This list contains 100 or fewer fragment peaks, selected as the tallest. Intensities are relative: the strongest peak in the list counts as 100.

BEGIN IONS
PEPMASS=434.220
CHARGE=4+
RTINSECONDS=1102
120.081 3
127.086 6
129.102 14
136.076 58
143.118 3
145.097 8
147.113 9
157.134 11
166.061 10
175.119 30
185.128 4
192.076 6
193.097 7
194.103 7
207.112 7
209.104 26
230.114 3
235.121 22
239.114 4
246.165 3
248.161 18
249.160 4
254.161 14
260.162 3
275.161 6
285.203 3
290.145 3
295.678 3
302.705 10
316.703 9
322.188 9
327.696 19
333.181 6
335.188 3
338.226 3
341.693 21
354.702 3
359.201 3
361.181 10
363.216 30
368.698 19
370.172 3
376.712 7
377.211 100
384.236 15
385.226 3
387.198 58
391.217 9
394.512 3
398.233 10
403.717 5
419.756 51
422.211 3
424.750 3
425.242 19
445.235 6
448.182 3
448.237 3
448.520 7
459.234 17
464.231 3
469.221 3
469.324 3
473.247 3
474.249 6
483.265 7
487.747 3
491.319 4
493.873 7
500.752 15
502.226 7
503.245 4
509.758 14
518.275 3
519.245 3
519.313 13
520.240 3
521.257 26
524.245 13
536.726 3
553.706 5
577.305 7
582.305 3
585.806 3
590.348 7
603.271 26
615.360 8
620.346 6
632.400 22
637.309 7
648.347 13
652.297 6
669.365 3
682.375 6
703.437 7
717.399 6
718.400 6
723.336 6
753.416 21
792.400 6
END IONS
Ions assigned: y3 387.198, y1 175.119, y5 603.271, b2 209.104, b9(2+) 459.234, b10-18(2+) 500.752, b10(2+) 509.758, b3 322.188, y4 502.226, y3(2+) 194.103, y8-18(2+) 464.231, y2 290.145, y3-17 370.172
Likeliest peptide: AHLTAHTGQTITDPDR
Confidence: confident
Could also be: none
Intensity explained: 20%
Bond coverage: 9 of 15
Protein match: Transcriptional regulator, IclR family (Pden_4280, A1BA00)
Neutral mass: 1732.851 Da
Probable second peptide in the scan: GPTHIAAMGTDTK (3+), giving y1 147.113, y2 248.161, y5 521.257, b7 648.347, y6 652.297, y7 723.336

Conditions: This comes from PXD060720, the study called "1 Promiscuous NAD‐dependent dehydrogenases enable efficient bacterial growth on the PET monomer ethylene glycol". Species: Paracoccus denitrificans SD1. Experimental condition: material: cells. The digestion used trypsin. Instrument: Orbitrap Exploris 480; fragmentation: HCD.